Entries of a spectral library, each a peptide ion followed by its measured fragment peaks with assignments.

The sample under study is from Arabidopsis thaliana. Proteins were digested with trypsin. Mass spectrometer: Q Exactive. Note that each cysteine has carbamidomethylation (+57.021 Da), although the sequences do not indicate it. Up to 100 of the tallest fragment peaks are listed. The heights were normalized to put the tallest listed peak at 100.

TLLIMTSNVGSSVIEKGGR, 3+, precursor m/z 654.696
417.253 6 y4
495.274 5 y10^2
533.244 4
546.303 9 y5
558.969 8
564.315 5
598.323 4
601.829 4 y12^2
619.816 8
645.341 24 y13^2
659.400 14
677.400 3
686.865 7 y14-18^2
695.875 32 y14^2
707.330 4
728.377 3
744.918 7
752.889 4 y15-17^2
761.387 60 y15^2
793.400 10
808.926 5 y16-18^2
817.921 25 y16^2
840.460 6
845.477 8 y8
859.430 4
868.473 4
874.475 16 b8
932.512 17 y9
989.537 100 y10
1088.610 29 y11
1202.654 16 y12
1289.679 21 y13
1390.735 14 y14
Conf.: near certain

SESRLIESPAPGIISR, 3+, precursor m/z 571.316
321.694 50 y6^2
488.322 7 y4
500.261 4 b9^2
545.342 34 y5
599.346 3
625.372 3 y6-17
642.392 100 y6
658.392 3 a6
665.846 5
686.384 15 b6
701.369 6
713.428 14 y7
730.342 3
748.425 8 y14^2
787.426 4 a7
794.395 9
794.912 3
810.486 20 y8
815.424 24 b7
864.429 3
874.462 8 a8
875.933 8
884.447 30 b8-18
897.517 5 y9
902.455 47 b8
949.480 6
1042.554 33 a10
1070.540 39 b10
Conf.: near certain